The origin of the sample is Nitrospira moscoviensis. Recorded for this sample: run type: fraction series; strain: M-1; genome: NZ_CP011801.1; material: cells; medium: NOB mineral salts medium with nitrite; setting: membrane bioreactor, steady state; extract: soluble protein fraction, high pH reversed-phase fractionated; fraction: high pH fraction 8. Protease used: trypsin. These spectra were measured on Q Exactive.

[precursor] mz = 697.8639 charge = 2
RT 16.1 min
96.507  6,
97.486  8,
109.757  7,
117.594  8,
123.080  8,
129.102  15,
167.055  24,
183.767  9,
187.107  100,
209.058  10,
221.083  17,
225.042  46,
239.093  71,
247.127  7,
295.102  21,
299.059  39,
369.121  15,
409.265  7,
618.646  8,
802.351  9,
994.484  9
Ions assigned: 187.107 (y2 +PA), 994.484 (b10)
First choice: TKEPAHGTTAITPA
Confidence: tentative, 60%
Also possible: none in contention